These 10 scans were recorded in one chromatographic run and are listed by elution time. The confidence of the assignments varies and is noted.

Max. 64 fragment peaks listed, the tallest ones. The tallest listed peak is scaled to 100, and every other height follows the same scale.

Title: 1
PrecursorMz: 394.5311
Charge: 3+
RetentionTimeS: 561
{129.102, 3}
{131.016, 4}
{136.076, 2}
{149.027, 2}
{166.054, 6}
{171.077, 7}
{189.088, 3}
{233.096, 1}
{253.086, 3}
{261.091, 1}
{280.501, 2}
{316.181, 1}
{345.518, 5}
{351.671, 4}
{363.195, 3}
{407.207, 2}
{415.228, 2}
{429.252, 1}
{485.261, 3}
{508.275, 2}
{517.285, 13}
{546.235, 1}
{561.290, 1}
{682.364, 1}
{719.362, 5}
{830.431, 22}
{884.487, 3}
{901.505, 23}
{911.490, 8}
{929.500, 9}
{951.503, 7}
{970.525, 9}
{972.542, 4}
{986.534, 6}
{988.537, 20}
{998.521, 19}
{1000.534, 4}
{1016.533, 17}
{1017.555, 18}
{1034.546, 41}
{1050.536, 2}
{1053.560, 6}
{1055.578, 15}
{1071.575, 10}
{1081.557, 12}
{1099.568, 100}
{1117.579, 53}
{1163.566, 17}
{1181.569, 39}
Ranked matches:
- MERERKVSM(ox) - 0.99
Monoisotopic mass: 1180.5693 Da
Annotation:
901.505 → a7
830.431 → b6
988.537 → a8
998.521 → b8-H2O
1016.533 → b8
929.500 → b7
911.490 → b7-H2O
166.054 → y1
986.534 → y8-CH4SO
351.671 → b5 2+
189.088 → y2-CH4SO
253.086 → y2
407.207 → b6-NH3 2+
1050.536 → y8
233.096 → a2
546.235 → b4
261.091 → b2

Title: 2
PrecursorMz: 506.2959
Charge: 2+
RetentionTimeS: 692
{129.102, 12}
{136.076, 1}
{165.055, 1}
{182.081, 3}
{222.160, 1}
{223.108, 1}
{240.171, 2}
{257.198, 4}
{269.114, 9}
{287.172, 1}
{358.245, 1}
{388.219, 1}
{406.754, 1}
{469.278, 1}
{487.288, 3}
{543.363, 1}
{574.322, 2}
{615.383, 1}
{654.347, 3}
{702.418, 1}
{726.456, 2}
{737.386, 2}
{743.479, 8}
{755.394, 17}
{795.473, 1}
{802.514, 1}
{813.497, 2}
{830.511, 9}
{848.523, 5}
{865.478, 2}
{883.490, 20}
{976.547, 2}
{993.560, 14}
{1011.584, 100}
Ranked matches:
- KKTGKTVSY - 0.99
Monoisotopic mass: 1010.5760 Da
Annotation:
1011.584 → p
883.490 → y8
755.394 → y7
830.511 → b8
269.114 → y2
743.479 → b7
257.198 → b2
182.081 → y1
654.347 → y6
726.456 → b7-NH3
737.386 → y7-H2O
865.478 → y8-H2O
240.171 → b2-NH3
543.363 → b5
802.514 → a8
136.076 → imm(Y)
358.245 → b3
388.219 → int TGKT
406.754 → b8-H2O 2+
287.172 → int KTG

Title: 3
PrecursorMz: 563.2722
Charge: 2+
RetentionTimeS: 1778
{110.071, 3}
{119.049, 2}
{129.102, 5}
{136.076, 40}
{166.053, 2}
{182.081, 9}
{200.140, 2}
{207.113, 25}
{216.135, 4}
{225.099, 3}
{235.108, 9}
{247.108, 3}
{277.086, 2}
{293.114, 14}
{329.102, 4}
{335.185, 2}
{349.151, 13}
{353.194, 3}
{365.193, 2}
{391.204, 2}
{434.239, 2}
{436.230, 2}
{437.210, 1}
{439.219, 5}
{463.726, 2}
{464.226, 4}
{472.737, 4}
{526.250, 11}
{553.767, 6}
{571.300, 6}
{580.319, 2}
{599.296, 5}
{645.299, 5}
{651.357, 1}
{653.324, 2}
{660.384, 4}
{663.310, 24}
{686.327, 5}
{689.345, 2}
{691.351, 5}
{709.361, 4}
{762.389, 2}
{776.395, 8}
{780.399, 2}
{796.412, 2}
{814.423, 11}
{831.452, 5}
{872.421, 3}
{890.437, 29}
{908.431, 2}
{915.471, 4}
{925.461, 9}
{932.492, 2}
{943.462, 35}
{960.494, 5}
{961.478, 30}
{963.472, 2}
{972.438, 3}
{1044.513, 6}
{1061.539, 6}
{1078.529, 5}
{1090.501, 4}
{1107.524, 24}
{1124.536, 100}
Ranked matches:
- RKFLDGNEM(ox) - 0.90
Monoisotopic mass: 1124.5284 Da
Annotation:
943.462 → b8-NH3
814.423 → b7-NH3
831.452 → b7
960.494 → b8
660.384 → b5
166.053 → y1
277.086 → y2-H2O
932.492 → a8
Probable co-eluting peptide: YANLHSKEY/2 at m/z 562.77, with y1 182.081, b2 235.108, b3 349.151, y3 439.219, y4 526.250, b5 599.296, y5 663.310, b6 686.327, y6 776.395, y7 890.437, y8 961.478

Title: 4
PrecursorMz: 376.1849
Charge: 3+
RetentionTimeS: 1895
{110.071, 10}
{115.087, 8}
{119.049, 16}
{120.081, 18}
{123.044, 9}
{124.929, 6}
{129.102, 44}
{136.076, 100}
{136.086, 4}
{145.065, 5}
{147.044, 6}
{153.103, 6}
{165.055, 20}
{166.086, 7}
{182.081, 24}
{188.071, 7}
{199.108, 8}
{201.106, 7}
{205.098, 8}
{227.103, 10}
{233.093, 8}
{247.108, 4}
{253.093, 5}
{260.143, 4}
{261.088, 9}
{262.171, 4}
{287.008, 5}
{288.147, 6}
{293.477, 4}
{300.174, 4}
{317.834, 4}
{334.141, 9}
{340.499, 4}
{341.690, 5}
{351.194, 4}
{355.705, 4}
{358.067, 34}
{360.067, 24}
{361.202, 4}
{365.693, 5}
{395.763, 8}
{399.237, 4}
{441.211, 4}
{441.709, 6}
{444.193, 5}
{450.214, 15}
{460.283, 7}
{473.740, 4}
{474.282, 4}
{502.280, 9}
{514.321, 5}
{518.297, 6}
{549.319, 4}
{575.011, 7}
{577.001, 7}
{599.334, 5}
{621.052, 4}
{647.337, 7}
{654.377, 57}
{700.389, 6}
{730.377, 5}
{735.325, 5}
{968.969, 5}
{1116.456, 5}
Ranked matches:
- MKKNPMTNY - 0.98
Monoisotopic mass: 1125.5311 Da
Annotation:
136.076 → imm(Y)
182.081 → y1
502.280 → b4
365.693 → b6 2+
444.193 → int NPMT
730.377 → b6
599.334 → b5
300.174 → b5 2+
260.143 → b2
247.108 → y6 3+

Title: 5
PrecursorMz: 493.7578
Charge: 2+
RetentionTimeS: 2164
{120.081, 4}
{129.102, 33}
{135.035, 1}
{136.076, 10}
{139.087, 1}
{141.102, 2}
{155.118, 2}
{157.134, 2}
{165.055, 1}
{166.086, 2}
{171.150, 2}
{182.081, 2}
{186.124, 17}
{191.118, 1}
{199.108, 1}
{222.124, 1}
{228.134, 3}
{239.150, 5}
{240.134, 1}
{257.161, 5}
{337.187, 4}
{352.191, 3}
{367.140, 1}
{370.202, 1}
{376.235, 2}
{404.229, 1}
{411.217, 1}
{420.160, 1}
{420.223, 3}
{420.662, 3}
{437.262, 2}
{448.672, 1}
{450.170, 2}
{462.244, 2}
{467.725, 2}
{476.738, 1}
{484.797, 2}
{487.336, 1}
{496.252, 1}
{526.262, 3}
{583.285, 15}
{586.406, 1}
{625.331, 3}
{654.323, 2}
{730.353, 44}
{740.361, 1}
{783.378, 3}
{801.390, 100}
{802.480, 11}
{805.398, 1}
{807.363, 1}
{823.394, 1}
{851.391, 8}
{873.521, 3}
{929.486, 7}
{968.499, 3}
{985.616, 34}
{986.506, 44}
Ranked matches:
- GKAFSRSSF - 0.80
- GKAFSYRSA - 0.15
Another sequence also explains some of the peaks.
Annotation under the best match:
801.390 → y7
986.506 → p
730.353 → y6
186.124 → b2
583.285 → y5
929.486 → y8
239.150 → b3-H2O
257.161 → b3
120.081 → imm(F)
783.378 → y7-H2O
462.244 → int AFSR
166.086 → y1
376.235 → a4
404.229 → b4
411.217 → b8 2+
240.134 → b3-NH3
496.252 → y4
Probable co-eluting peptide: IASEVARKL/2 at m/z 493.80, with y4 487.336, y5 586.406, y7 802.480, y8 873.521

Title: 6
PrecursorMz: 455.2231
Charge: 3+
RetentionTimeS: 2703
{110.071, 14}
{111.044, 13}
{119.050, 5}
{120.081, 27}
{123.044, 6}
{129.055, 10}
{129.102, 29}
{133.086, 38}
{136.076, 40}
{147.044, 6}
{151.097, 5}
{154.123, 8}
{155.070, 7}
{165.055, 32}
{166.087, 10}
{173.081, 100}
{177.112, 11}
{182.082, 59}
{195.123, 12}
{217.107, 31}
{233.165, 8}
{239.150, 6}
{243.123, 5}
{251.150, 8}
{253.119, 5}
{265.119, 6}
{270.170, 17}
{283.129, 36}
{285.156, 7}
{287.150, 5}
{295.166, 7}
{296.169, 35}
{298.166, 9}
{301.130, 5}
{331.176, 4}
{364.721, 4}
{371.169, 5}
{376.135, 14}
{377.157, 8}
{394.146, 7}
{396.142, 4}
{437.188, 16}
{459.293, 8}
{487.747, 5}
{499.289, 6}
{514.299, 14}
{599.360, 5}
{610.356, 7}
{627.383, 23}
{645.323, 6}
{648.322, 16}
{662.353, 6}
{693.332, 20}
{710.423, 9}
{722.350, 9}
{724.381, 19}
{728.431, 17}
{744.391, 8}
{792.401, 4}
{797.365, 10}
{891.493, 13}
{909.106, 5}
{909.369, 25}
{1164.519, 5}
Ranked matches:
- AKYHGFGNVHAY - 0.90
Monoisotopic mass: 1362.6469 Da
Annotation:
182.082 → y1
136.076 → imm(Y)
120.081 → imm(F)
110.071 → imm(H)
1164.519 → y10
487.747 → b9 2+
253.119 → y2

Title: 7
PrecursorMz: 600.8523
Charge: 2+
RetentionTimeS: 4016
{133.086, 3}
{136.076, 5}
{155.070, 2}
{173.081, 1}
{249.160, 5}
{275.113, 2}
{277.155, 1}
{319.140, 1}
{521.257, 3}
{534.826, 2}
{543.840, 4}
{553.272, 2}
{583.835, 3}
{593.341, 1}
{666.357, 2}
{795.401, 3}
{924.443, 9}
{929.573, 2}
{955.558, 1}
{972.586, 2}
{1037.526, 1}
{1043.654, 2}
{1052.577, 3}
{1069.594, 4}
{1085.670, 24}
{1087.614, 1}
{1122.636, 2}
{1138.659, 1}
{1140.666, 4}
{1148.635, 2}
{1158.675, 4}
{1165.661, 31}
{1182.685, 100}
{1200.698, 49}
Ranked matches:
- DRRWRVVTL - 0.90
Monoisotopic mass: 1199.6887 Da
Annotation:
1200.698 → p
1085.670 → y8
1069.594 → b8
1052.577 → b8-NH3
929.573 → y7
534.826 → y8-NH3 2+
Probable co-eluting peptide: YLEELSQRY/2 at m/z 600.80, with b2 277.155, y4 553.272, y5 666.357, y6 795.401, y7 924.443, y8 1037.526

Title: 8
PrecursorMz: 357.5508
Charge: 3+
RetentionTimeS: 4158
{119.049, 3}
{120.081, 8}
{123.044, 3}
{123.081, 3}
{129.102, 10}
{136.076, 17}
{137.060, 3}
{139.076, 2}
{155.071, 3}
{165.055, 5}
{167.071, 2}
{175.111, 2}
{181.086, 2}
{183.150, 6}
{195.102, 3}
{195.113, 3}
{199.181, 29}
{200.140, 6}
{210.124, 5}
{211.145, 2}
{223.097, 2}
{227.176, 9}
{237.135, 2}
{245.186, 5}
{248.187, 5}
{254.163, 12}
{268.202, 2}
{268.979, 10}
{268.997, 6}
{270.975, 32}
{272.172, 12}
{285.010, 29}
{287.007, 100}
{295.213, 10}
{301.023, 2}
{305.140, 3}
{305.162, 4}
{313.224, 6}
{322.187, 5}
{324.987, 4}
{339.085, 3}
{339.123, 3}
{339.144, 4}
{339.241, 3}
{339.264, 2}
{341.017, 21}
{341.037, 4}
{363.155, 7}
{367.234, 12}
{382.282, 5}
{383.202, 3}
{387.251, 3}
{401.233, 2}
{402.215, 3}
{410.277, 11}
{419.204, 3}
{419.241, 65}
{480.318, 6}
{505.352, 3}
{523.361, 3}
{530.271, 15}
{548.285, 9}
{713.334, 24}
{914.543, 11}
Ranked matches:
- AKLPIEPRF - 0.99
Monoisotopic mass: 1069.6284 Da
Annotation:
419.241 → y3
530.271 → y4-H2O
410.277 → b4
295.213 → b3-H2O
548.285 → y4
120.081 → imm(F)
200.140 → b2
313.224 → b3
210.124 → y3 2+
382.282 → a4
322.187 → y2
305.162 → y2-NH3
383.202 → int EPR
339.241 → int KLP
523.361 → b5
402.215 → y3-NH3
505.352 → b5-H2O
401.233 → y3-H2O

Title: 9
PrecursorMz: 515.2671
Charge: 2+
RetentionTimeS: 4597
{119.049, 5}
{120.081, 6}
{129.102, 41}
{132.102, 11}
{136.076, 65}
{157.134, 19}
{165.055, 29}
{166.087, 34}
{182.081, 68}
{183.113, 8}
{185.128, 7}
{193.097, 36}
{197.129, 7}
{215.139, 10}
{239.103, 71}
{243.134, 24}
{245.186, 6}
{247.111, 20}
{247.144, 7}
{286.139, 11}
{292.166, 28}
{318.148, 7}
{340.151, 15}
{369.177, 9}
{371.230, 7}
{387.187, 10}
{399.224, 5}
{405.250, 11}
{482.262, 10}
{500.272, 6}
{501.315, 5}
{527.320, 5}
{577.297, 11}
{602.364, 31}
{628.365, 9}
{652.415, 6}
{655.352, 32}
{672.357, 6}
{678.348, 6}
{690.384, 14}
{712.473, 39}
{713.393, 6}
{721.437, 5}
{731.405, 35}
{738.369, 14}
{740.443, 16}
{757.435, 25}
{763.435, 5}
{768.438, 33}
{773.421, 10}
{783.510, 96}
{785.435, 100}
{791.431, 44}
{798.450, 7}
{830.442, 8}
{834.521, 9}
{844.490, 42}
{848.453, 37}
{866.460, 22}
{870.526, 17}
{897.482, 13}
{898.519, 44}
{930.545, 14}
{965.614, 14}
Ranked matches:
- YKIGDLTGY - 0.99
Monoisotopic mass: 1028.5179 Da
Annotation:
239.103 → y2
182.081 → y1
136.076 → imm(Y)
791.431 → b7
848.453 → b8
292.166 → b2
866.460 → y8
340.151 → y3
690.384 → b6
738.369 → y7
286.139 → int IGD
577.297 → b5
405.250 → b3
387.187 → int GDLT
773.421 → b7-H2O
830.442 → b8-H2O
399.224 → int IGDL
763.435 → a7
Probable co-eluting peptide: VM(ox)APRTLLL/2 at m/z 515.31, with y1 132.102, y2 245.186, b2 247.111, b3 318.148, y6 712.473, y7 783.510, b7 785.435, b8 898.519, y8 930.545

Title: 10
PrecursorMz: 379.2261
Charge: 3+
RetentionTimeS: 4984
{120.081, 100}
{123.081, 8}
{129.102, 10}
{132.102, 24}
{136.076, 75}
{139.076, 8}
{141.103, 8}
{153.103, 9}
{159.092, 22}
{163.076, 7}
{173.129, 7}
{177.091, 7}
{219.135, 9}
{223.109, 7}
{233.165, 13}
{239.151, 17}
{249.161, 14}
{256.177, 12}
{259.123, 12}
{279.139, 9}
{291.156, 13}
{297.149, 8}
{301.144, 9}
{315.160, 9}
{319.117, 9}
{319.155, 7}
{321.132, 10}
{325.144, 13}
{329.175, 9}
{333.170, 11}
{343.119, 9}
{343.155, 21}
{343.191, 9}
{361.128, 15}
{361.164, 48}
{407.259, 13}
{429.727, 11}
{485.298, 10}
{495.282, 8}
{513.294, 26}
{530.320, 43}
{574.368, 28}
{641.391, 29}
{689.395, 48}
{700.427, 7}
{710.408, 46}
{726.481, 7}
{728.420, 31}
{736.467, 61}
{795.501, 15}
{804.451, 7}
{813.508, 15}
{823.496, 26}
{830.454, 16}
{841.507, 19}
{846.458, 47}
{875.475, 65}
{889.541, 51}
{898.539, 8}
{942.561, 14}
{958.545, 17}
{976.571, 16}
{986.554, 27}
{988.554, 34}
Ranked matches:
- VRWAKLYSL - 0.99
Monoisotopic mass: 1134.6550 Da
Annotation:
120.081 → b2-NH3 2+
136.076 → imm(Y)
736.467 → b6-H2O
641.391 → b5
986.554 → b8-H2O
513.294 → b4
132.102 → y1
159.092 → imm(W)
239.151 → b2-NH3
256.177 → b2
485.298 → a4
219.135 → y2
495.282 → y4

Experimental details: The sample analysed here came from Homo sapiens. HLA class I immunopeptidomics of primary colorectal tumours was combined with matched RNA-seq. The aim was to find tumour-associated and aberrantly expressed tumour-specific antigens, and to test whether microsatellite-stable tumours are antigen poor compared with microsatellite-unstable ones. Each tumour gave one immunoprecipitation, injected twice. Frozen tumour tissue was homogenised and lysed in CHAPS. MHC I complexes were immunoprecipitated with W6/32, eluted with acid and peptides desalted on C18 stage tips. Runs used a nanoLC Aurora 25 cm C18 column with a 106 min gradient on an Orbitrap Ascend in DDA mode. These are peptides measured without any protease digest. MS used: Orbitrap Ascend.